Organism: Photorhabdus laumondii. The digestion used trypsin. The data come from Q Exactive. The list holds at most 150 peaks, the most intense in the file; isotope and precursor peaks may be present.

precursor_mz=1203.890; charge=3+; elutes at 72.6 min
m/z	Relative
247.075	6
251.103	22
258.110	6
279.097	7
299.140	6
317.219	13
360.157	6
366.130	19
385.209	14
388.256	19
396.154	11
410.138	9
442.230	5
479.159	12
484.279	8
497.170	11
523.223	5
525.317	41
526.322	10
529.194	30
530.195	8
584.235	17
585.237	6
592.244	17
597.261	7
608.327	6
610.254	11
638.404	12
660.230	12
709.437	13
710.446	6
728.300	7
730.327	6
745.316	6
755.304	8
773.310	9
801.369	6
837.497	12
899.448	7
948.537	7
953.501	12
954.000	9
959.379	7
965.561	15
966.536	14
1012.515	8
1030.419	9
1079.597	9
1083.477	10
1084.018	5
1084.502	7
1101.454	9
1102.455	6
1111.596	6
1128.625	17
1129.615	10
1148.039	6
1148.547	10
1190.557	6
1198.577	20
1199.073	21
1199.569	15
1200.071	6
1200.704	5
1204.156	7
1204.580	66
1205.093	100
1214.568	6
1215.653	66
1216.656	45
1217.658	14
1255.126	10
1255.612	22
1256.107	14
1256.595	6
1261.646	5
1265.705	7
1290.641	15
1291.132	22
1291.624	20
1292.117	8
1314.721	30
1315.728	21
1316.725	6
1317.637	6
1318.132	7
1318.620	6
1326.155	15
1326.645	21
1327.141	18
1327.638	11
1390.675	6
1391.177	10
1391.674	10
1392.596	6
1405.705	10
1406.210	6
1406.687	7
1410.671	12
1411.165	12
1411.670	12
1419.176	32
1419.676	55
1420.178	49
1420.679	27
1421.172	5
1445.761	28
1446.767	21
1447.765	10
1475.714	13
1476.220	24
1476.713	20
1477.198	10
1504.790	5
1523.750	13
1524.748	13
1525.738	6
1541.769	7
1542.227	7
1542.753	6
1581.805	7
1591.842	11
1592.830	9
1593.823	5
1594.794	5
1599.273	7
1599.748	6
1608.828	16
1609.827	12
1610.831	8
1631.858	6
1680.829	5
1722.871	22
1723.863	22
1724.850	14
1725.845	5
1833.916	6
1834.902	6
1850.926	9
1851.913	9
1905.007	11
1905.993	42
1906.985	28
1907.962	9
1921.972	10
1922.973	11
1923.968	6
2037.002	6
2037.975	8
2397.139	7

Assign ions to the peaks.
m/z 247.075: internal-DM
m/z 251.103: b2
m/z 258.110: internal-GEA
m/z 279.097: internal-YD
m/z 317.219: y3
m/z 360.157: internal-DML
m/z 366.130: internal-SYD
m/z 385.209: internal-EAAL
m/z 388.256: y4
m/z 396.154: b3-H2O
m/z 410.138: internal-YDM
m/z 497.170: internal-SYDM
m/z 523.223: internal-YDML
m/z 525.317: y5
m/z 526.322: y5 iso1
m/z 529.194: b4
m/z 530.195: b4 iso1
m/z 608.327: y11++
m/z 638.404: y6
m/z 660.230: b5
m/z 709.437: y7
m/z 710.446: y7 iso1
m/z 745.316: a6
m/z 755.304: b6-H2O
m/z 773.310: b6
m/z 837.497: y8
m/z 948.537: y9-NH3
m/z 959.379: b8
m/z 965.561: y9
m/z 1030.419: b9
m/z 1101.454: b10
m/z 1102.455: b10 iso1
m/z 1111.596: y10-NH3
m/z 1128.625: y10
m/z 1129.615: y10 iso1
m/z 1148.039: y20++
m/z 1148.547: y20++ iso1
m/z 1198.577: y21++
m/z 1199.073: y21++ iso1
m/z 1199.569: y21++ iso2
m/z 1200.071: y21++ iso3
m/z 1214.568: b11
m/z 1215.653: y11
m/z 1216.656: y11 iso1
m/z 1217.658: y11 iso2
m/z 1255.126: y22++
m/z 1255.612: y22++ iso1
m/z 1256.107: y22++ iso2
m/z 1256.595: y22++ iso3
m/z 1290.641: y23++
m/z 1291.132: y23++ iso1
m/z 1291.624: y23++ iso2
m/z 1292.117: y23++ iso3
m/z 1314.721: y12
m/z 1315.728: y12 iso1
m/z 1316.725: y12 iso2
m/z 1317.637: y24-NH3++
m/z 1318.132: y24-NH3++ iso1
m/z 1318.620: y24-NH3++ iso2
m/z 1326.155: y24++
m/z 1326.645: y24++ iso1
m/z 1327.141: y24++ iso2
m/z 1327.638: y24++ iso3
m/z 1390.675: y25++
m/z 1391.177: y25++ iso1
m/z 1391.674: y25++ iso2
m/z 1410.671: y26-NH3++
m/z 1411.165: y26-NH3++ iso1
m/z 1411.670: y26-NH3++ iso2
m/z 1419.176: y26++
m/z 1419.676: y26++ iso1
m/z 1420.178: y26++ iso2
m/z 1420.679: y26++ iso3
m/z 1445.761: y13
m/z 1446.767: y13 iso1
m/z 1447.765: y13 iso2
m/z 1475.714: y27++
m/z 1476.220: y27++ iso1
m/z 1476.713: y27++ iso2
m/z 1477.198: y27++ iso3
m/z 1608.828: y14
m/z 1609.827: y14 iso1
m/z 1610.831: y14 iso2
m/z 1722.871: y15
m/z 1723.863: y15 iso1
m/z 1724.850: y15 iso2
m/z 1725.845: y15 iso3
m/z 1833.916: y16-NH3
m/z 1834.902: y16-NH3 iso1
m/z 1850.926: y16
m/z 1851.913: y16 iso1
m/z 1921.972: y17
m/z 1922.973: y17 iso1
m/z 1923.968: y17 iso2
m/z 2037.002: y18
m/z 2037.975: y18 iso1

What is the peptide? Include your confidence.
YSYDMLGEAALTEEDAQNYMVSYQQAIHAIGK
Certainty: firm, 99%

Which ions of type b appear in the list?
b2, b4, b5, b6, b8, b9, b10 and b11.